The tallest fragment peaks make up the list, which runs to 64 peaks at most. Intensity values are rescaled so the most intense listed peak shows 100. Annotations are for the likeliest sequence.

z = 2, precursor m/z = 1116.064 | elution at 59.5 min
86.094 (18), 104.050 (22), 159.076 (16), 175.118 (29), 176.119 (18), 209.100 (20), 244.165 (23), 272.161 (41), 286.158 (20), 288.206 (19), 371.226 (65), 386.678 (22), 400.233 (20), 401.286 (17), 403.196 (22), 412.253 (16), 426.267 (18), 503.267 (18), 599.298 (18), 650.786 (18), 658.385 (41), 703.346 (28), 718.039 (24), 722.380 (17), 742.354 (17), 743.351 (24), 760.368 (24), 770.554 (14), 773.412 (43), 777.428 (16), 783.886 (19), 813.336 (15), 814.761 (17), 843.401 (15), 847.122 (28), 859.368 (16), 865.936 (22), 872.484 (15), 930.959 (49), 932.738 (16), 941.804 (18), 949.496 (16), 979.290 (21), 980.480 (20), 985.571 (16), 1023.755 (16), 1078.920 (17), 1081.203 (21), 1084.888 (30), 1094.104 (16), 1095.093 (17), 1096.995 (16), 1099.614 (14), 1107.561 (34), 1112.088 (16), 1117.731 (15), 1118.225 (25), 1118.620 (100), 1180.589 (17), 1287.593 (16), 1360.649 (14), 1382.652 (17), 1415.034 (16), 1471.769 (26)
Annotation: y1 +R at 175.12, y2 +L at 288.21, y3 +I at 401.29, y6 +AAD at 658.39, y7 +D at 773.41, y8 +V at 872.48, y9 +L at 985.57, y10 +N at 1099.61, y14 at 1471.77, y19 2+ at 930.96, y20 2+ +V at 980.48, b2 +TG at 159.08, b3 +L at 272.16, b4 +V at 371.23, b8 at 703.35, b9 +G at 760.37, b9-H2O at 742.35, a3 at 244.17, prec-NH3 2+ at 1107.56, imm. L/I at 86.09, imm. M at 104.05
Assignment: TGLVMGSGGPSTSNLVDAADILR (99%)
Modified residues: none
Backbone bonds with an ion: 13 of 22
From protein: 3-oxoacyl-[acyl-carrier-protein] synthase 1 (fabB, G4SXZ7)
Protein positions: 98-120
Order taken from the database: T1-G2, M5-G8, P10-S13, A18-D20

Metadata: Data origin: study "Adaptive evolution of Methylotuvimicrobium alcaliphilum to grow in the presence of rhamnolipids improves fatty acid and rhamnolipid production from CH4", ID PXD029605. The sample was sourced from Methylotuvimicrobium alcaliphilum 20Z. The sample: material: cells; medium: Pi medium with methane. Proteolysis: trypsin. Acquisition was done on 6550 iFunnel Q-TOF LC/MS.